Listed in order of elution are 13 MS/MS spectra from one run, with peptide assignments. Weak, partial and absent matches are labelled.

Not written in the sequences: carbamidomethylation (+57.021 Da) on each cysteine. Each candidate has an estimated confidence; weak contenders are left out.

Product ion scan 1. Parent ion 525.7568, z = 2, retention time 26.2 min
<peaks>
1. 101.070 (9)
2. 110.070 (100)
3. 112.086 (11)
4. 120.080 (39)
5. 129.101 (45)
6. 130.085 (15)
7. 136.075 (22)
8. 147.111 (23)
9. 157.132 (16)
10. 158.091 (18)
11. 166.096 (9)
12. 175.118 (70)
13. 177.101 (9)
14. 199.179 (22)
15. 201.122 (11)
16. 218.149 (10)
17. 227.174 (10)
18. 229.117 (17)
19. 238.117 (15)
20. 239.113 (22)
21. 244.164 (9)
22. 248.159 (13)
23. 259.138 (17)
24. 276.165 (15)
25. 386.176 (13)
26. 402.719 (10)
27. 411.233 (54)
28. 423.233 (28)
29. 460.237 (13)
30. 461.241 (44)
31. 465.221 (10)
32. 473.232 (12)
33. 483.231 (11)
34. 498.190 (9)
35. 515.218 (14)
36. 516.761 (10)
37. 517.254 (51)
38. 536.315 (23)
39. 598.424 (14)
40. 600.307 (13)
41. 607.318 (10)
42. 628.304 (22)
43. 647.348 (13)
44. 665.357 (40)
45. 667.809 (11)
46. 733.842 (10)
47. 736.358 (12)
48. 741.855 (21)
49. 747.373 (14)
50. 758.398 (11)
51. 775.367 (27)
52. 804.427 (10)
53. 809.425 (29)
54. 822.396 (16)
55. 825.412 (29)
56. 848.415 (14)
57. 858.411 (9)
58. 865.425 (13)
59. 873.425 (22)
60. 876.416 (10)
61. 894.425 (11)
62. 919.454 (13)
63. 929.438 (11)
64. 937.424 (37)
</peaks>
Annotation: y1-H2O (129.101) | y1-NH3 (130.085) | y1 (147.111) | a2 (201.122) | y2 (218.149) | b2 (229.117) | y7-CH4SO (758.398) | y7 (822.396) | y8-CH4SO (873.425) | y8 (937.424)
Peptide candidates:
1. IDEM(ox)NTLAK (prob. 0.90)
Elemental formula: C43H75N11O17S
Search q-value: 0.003
Source protein: Esterase (Fjoh_0827, A5FLR2)

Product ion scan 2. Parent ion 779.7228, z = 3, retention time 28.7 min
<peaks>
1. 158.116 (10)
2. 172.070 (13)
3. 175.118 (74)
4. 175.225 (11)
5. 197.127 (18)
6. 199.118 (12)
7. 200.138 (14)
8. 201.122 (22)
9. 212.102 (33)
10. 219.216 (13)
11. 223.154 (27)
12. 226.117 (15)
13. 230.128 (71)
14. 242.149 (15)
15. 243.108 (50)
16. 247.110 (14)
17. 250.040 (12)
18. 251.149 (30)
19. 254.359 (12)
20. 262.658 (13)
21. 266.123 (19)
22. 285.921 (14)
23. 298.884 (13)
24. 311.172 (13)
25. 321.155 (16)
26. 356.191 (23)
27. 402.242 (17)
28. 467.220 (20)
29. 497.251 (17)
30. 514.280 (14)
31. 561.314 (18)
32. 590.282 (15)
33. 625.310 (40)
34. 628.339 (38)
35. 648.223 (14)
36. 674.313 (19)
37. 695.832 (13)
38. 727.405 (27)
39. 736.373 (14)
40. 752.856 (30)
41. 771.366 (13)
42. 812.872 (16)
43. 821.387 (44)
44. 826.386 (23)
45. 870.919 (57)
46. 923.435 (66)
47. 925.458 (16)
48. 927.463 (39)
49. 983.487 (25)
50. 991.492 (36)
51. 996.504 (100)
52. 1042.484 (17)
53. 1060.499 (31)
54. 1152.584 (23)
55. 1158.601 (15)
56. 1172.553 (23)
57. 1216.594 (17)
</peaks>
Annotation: y1 (175.118) | b3 (243.108) | b4 (356.191) | b5-NH3 (467.220) | y5 (628.339) | y11++ (695.832) | y12++ (752.856) | y13-NH3++ (812.872) | y13++ (821.387) | y14++ (870.919) | y15++ (927.463) | y16++ (991.492)
Peptide candidates:
1. AGNLQIVHNNFTDREPQLDR (prob. 0.90)
Elemental formula: C99H157N33O33
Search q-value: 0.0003
Source protein: ECF subfamily RNA polymerase sigma-24 subunit (Fjoh_0094, A5FNT2)

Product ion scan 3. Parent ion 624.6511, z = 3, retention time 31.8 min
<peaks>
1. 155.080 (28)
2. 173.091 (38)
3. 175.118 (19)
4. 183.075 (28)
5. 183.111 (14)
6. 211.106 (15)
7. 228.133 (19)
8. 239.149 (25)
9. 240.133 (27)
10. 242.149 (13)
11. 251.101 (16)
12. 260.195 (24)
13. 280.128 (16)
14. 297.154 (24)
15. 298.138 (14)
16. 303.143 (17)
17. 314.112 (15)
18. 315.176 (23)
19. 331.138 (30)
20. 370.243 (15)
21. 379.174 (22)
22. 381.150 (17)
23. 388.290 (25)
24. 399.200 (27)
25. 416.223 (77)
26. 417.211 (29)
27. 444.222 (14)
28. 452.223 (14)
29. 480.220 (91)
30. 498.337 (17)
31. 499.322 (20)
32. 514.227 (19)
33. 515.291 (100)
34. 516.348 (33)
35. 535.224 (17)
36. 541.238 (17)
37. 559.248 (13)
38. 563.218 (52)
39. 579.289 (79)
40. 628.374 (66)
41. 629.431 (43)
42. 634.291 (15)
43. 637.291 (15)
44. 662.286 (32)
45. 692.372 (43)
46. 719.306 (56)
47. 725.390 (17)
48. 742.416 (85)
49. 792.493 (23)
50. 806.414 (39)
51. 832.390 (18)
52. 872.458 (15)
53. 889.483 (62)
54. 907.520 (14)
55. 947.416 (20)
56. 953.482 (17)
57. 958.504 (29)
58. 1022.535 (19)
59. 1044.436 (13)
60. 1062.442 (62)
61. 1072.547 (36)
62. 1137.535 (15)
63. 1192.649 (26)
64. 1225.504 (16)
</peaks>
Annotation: a2 (173.091) | b2-H2O (183.075) | y2 (260.195) | int(LQK) (370.243) | int(GADH) (381.150) | y3 (388.290) | y4-H2O (498.337) | y4-NH3 (499.322) | y4 (516.348) | b6-H2O (563.218) | y5 (629.431) | b7-H2O (662.286) | b8-H2O (719.306) | y6 (792.493) | b9-H2O (832.390) | y7 (907.520) | b10-H2O (947.416) | b11-H2O (1062.442) | y10 (1192.649) | b12-H2O (1225.504)
Peptide candidates:
1. EAGADHVGLDDYLQKIK (prob. 0.99)
Elemental formula: C82H130N22O28
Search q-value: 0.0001
Source protein: Large ribosomal subunit protein uL1 (rplA, A5FIJ0)

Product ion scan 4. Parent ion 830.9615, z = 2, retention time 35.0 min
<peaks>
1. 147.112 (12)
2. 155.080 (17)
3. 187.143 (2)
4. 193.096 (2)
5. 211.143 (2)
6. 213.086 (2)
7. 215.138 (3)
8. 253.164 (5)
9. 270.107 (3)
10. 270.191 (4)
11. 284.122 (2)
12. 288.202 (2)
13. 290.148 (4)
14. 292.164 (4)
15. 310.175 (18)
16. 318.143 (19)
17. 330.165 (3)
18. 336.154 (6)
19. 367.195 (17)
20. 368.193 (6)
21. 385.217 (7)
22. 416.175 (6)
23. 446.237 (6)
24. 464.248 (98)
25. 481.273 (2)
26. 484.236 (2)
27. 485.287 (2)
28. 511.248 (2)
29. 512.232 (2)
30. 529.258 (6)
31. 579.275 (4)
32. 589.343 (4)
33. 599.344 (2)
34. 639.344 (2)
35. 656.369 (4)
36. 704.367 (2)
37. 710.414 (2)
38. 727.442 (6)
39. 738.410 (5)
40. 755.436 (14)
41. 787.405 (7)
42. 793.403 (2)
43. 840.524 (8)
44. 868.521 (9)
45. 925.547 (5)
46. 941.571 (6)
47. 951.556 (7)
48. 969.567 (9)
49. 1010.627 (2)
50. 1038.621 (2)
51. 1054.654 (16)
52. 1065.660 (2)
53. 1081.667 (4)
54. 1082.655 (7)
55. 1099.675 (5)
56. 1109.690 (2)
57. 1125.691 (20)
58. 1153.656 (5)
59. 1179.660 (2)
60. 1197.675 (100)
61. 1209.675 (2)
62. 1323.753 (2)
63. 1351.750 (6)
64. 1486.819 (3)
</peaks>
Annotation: y1 (147.112) | int(PG) (155.080) | int(LT-CO) (187.143) | int(DP) (213.086) | int(LT) (215.138) | b2-NH3 (253.164) | int(DPG) (270.107) | b2 (270.191) | y2-H2O (292.164) | y2 (310.175) | int(PGY) (318.143) | int(DLT) (330.165) | y3 (367.195) | b3-NH3 (368.193) | b3 (385.217) | y4-H2O (446.237) | y4 (464.248) | b4-NH3 (481.273) | b9++ (485.287) | y5 (579.275) | b5 (599.344) | b6-NH3 (639.344) | b6 (656.369) | a7 (727.442) | b7-NH3 (738.410) | b7 (755.436) | y7 (793.403) | a8 (840.524) | b8 (868.521) | a9 (941.571) | b9-H2O (951.556) | b9 (969.567) | a10 (1054.654) | b10 (1082.655) | b11-H2O (1179.660) | b11 (1197.675) | a13 (1323.753) | b13 (1351.750)
Peptide candidates:
1. LRDLTGVITIDPGYK (prob. 0.99)
Elemental formula: C75H125N19O23
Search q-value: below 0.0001
Source protein: Citrate synthase (Fjoh_0367, A5FN11)

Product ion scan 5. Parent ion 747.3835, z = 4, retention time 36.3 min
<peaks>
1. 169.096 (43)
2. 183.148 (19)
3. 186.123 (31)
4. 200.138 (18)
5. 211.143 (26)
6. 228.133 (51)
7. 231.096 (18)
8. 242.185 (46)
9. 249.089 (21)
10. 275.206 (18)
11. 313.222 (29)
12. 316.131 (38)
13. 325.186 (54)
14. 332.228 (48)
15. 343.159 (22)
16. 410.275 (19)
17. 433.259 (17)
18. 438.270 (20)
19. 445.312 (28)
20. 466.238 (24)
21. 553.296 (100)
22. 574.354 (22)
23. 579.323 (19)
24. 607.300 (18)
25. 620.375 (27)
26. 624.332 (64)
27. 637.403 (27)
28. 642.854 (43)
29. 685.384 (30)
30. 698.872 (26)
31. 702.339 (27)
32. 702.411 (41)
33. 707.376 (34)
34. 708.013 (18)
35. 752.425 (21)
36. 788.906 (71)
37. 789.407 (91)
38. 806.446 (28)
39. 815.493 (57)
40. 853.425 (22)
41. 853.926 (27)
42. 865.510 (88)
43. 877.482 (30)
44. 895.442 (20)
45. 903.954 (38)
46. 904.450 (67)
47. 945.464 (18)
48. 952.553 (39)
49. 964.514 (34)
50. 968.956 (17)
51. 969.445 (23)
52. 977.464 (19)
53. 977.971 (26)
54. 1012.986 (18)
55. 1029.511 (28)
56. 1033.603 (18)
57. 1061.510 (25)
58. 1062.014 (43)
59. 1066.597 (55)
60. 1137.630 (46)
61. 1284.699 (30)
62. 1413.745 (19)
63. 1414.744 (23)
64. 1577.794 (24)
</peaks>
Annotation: int(AP) (169.096) | int(PL-CO) (183.148) | int(GK) (186.123) | int(KA) (200.138) | int(PL) (211.143) | int(LN) (228.133) | int(TE) (231.096) | b2 (242.185) | int(M(ox)T) (249.089) | y2 (275.206) | b3 (313.222) | int(PAM(ox)) (316.131) | int(PLN) (325.186) | y3 (332.228) | int(NLD) (343.159) | b4 (410.275) | b8++ (433.259) | int(PLNL) (438.270) | y4 (445.312) | int(PLNLD) (553.296) | y5 (574.354) | b6-NH3 (620.375) | b6 (637.403) | y11++ (642.854) | y6-NH3 (685.384) | y6 (702.411) | y12++ (707.376) | y18+++ (708.013) | y13++ (788.906) | y13++ 13C (789.407) | y7 (815.493) | y14++ (853.425) | y14++ 13C (853.926) | b8 (865.510) | y15-NH3++ (895.442) | y15++ (903.954) | y15++ 13C (904.450) | y16-CH4SO++ (945.464) | y8 (952.553) | y16-NH3++ (968.956) | y16++ (977.464) | y16++ 13C (977.971) | y17++ (1012.986) | y18-CH4SO++ (1029.511) | b10 (1033.603) | y18++ (1061.510) | y18++ 13C (1062.014) | y9 (1066.597) | y10 (1137.630) | y11 (1284.699) | y12 (1413.745) | y12 13C (1414.744)
Peptide candidates:
1. LKAPLNLDPAM(ox)TEYEFANHIQELGKK (prob. 0.99)
Elemental formula: C134H212N34O41S
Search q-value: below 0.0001
Source protein: Glycine dehydrogenase (decarboxylating) (gcvP, A5FMT0)

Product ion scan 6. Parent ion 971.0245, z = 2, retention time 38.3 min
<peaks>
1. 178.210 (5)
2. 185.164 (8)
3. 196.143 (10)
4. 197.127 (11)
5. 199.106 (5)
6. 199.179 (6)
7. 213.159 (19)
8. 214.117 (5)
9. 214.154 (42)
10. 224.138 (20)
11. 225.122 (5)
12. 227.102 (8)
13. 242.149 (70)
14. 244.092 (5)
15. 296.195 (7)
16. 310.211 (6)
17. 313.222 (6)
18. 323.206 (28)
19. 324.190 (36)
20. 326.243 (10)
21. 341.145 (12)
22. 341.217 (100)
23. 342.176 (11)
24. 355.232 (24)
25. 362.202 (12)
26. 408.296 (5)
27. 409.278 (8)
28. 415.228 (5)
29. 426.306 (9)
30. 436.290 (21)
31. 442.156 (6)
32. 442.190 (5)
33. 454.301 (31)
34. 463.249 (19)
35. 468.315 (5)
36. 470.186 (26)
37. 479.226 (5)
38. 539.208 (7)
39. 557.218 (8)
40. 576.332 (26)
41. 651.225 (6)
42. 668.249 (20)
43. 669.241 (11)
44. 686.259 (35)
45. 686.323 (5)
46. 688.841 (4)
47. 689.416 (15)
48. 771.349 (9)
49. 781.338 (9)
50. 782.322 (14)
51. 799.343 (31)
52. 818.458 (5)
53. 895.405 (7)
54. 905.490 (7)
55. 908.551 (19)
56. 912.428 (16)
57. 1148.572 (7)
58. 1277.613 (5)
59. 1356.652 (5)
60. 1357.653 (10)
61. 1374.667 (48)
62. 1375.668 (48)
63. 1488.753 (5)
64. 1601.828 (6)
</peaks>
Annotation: int(LV-CO) (185.164) | int(PE-CO) (199.106) | int(LV) (213.159) | a2 (214.154) | b2-H2O (224.138) | b2-NH3 (225.122) | int(PE) (227.102) | b2 (242.149) | int(EN) (244.092) | a3 (313.222) | b3-H2O (323.206) | b3-NH3 (324.190) | int(LVL) (326.243) | int(PEN) (341.145) | b3 (341.217) | y3 (362.202) | a4 (426.306) | b4-H2O (436.290) | b4 (454.301) | y4 (463.249) | int(PENE) (470.186) | int(PENES) (557.218) | y5 (576.332) | int(PENESE) (686.259) | y6 (689.416) | y7 (818.458) | y8 (905.490) | y10 (1148.572) | y11 (1277.613) | y12-H2O (1356.652) | y12-NH3 (1357.653) | y12 (1374.667) | y12 13C (1375.668)
Peptide candidates:
1. QLVLIPENESEIITSQK (prob. 0.99)
Elemental formula: C85H145N21O30
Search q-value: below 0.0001
Source protein: isochorismate synthase (Fjoh_4718, A5FAP5)

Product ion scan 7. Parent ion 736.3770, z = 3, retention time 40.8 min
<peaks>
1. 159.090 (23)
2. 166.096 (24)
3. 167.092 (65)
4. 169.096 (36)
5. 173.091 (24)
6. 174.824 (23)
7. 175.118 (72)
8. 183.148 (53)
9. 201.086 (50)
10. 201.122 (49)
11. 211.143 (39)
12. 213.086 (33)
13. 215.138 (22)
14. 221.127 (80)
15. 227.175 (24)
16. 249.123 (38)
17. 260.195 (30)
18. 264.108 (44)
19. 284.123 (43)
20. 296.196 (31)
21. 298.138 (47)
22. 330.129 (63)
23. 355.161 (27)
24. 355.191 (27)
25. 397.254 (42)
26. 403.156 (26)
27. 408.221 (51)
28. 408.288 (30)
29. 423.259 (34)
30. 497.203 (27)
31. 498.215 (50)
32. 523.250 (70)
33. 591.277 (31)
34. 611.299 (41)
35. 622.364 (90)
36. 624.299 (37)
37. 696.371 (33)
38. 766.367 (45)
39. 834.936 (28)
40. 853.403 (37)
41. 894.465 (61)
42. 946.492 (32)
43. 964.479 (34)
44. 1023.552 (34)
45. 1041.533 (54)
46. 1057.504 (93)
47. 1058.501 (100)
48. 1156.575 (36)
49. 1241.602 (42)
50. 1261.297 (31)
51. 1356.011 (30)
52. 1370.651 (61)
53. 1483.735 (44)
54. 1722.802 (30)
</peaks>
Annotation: a2 (183.148) | b2 (211.143) | y2 (260.195) | int(PAE) (298.138) | int(AEE) (330.129) | y3 (423.259) | int(PAEEA) (498.215) | b6 (611.299) | y6 (766.367) | y7 (894.465) | y8 (1041.533) | y10 (1241.602) | y11 (1370.651) | y12 (1483.735)
Peptide candidates:
1. IPAEEALLEEAFKNNDYLK (prob. 0.99)
Elemental formula: C100H155N23O33
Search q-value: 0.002
Source protein: Sensory/regulatory protein RpfC (Fjoh_3925, A5FCZ0)

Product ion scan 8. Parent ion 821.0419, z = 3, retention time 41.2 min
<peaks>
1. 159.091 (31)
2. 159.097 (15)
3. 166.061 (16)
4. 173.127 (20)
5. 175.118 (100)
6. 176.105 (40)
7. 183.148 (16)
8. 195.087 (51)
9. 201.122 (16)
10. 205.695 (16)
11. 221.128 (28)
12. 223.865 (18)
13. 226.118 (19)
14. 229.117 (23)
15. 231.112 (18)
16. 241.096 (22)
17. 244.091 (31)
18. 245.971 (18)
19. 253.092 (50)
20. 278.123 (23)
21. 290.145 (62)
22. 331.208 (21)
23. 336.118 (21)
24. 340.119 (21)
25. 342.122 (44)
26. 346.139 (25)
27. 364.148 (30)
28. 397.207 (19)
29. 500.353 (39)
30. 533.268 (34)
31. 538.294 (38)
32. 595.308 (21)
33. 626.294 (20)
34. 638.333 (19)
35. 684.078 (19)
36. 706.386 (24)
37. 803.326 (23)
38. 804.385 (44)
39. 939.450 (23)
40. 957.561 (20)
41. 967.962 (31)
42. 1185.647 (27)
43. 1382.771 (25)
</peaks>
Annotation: y1 (175.118) | a2 (221.128) | b2-H2O (231.112) | int(GDA) (244.091) | y2 (290.145) | int(DYG) (336.118) | b3-H2O (346.139) | b3 (364.148) | y8++ (533.268) | y10++ (626.294) | y16++ (939.450) | y17++ (967.962)
Peptide candidates:
1. FTDYGDAVNNIADYIDIRDDR (prob. 0.90)
Elemental formula: C106H157N29O39
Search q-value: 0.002
Source protein: Alpha-2-macroglobulin domain protein (Fjoh_1529, A5FJR3)

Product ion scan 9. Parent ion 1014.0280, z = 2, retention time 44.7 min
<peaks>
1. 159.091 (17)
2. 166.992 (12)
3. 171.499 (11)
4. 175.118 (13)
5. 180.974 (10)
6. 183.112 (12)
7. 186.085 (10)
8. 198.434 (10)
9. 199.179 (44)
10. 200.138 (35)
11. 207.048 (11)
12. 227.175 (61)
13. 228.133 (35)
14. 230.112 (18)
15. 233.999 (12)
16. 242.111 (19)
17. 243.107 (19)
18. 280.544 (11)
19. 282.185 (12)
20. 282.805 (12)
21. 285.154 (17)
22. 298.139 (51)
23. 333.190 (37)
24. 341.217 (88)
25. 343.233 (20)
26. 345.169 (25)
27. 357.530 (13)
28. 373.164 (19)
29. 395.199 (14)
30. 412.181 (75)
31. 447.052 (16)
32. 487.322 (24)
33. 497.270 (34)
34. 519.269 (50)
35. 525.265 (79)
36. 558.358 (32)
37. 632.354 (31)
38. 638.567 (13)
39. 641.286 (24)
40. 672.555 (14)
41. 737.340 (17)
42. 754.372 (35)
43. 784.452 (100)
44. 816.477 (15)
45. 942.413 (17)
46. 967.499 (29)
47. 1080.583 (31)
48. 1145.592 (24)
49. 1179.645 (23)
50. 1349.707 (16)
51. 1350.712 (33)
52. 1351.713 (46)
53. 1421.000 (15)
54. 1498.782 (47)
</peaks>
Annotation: immonium W (159.091) | a2 (199.179) | b2 (227.175) | int(NIG) (285.154) | y2 (333.190) | b3 (341.217) | y3 (519.269) | y4 (632.354) | y6 (816.477) | y9 (1145.592)
Peptide candidates:
1. ILNIGENQAEEALIWWK (prob. 0.90)
Elemental formula: C94H143N23O27
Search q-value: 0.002
Source protein: DNA polymerase III subunit alpha (Fjoh_1310, A5FKC9)

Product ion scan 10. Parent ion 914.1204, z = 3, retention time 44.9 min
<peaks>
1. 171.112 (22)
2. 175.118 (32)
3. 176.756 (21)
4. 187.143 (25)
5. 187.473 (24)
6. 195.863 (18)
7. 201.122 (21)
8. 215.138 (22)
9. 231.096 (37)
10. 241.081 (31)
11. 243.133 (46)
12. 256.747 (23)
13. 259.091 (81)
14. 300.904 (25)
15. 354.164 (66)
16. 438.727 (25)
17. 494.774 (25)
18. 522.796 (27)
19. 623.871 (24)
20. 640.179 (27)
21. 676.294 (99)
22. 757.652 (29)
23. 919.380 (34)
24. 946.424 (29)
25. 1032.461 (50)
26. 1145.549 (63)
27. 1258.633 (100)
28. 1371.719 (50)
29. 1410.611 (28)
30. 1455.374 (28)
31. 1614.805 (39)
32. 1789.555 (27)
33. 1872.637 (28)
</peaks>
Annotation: int(VA) (171.112) | y1 (175.118) | int(EI-CO) (215.138) | a2 (231.096) | b2-H2O (241.081) | int(EI) (243.133) | b2 (259.091) | b3-H2O (354.164) | y5 (676.294) | y7 (919.380) | y8 (1032.461) | y9 (1145.549) | y10 (1258.633) | y11 (1371.719) | y13 (1614.805)
Peptide candidates:
1. EEIEVADLNINEILLLQDGHCFR (prob. 0.90)
Elemental formula: C119H190N32O40S
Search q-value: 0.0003
Source protein: Transcriptional regulator, LysR family (Fjoh_4767, A5FAK2)

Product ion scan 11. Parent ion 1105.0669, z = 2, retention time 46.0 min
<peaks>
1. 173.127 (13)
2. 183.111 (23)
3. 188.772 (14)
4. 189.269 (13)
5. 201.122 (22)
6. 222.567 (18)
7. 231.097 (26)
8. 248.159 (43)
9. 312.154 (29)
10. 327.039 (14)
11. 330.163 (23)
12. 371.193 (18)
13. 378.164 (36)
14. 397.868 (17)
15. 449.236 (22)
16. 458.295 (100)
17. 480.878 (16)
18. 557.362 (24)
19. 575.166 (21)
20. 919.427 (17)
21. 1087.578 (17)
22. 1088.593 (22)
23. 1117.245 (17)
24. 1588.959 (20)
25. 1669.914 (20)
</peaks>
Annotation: a2 (173.127) | b2-H2O (183.111) | b2 (201.122) | int(TE) (231.097) | y2 (248.159) | b3-H2O (312.154) | b3 (330.163) | int(TEF) (378.164) | y4 (458.295) | y5 (557.362)
Peptide candidates:
1. VTEFVTVGEIAIM(ox)MDVPITK (prob. 0.55)
2. VTEFVTVGEIAIMM(ox)DVPITK (prob. 0.35)
Source protein: Translation initiation factor IF-2 (infB, A5FJF9)

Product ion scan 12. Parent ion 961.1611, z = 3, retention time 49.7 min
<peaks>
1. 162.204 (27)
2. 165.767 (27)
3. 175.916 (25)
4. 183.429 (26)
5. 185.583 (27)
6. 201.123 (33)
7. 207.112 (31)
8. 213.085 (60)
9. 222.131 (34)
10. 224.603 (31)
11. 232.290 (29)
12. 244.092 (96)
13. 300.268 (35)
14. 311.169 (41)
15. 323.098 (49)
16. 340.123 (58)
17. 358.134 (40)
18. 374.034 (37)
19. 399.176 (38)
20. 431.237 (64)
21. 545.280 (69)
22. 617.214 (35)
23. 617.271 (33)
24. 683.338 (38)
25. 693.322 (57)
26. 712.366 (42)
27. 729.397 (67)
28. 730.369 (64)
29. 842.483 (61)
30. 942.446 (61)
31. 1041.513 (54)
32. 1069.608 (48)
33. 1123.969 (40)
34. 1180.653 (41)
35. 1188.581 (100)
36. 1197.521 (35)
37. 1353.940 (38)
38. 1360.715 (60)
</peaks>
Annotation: int(SI) (201.123) | int(PD) (213.085) | int(NHF) (399.176) | y3 (431.237) | y4 (545.280) | int(PDVFYA) (693.322) | y6 (729.397) | b7 (730.369) | y7 (842.483) | b9 (942.446) | b10 (1041.513) | y9 (1069.608) | b11 (1188.581)
Peptide candidates:
1. KDNATSIPDVFYAVYQNIIAINHFK (prob. 0.90)
Elemental formula: C134H201N33O38
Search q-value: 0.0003
Source protein: Anthranilate synthase component 1 (Fjoh_4890, A5FA83)

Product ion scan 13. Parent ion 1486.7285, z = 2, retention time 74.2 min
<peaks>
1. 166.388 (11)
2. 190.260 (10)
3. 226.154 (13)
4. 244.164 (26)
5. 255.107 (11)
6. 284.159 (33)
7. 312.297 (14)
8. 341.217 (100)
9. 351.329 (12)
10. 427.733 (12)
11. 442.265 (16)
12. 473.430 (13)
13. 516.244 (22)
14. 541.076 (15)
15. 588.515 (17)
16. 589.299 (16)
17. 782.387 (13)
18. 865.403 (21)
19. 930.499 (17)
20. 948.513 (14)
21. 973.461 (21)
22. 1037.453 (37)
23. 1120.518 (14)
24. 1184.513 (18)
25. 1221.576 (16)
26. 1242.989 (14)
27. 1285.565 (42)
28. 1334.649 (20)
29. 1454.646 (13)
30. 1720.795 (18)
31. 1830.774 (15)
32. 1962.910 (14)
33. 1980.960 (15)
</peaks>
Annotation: y2-H2O (226.154) | y2 (244.164) | b3-H2O (284.159) | y3 (341.217) | y4 (442.265) | y5 (589.299) | y7 (865.403) | b9-NH3 (930.499) | y9-CH4SO (973.461) | y9 (1037.453) | y10-CH4SO (1120.518) | y10 (1184.513) | y11-CH4SO (1221.576) | y11 (1285.565) | y12-CH4SO (1334.649) | y16-CH4SO (1720.795)
Peptide candidates:
1. ITSINGTFILQGSNQITFGDFEM(ox)TPPK (prob. 0.90)
Elemental formula: C133H206N32O43S
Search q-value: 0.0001
Source protein: Lipid/polyisoprenoid-binding YceI-like domain-containing protein (Fjoh_1781, A5FJ05)

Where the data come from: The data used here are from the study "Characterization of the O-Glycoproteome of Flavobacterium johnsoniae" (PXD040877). Sample source (organism): Flavobacterium johnsoniae UW101. The protease used was trypsin. Measured on Orbitrap Fusion Lumos.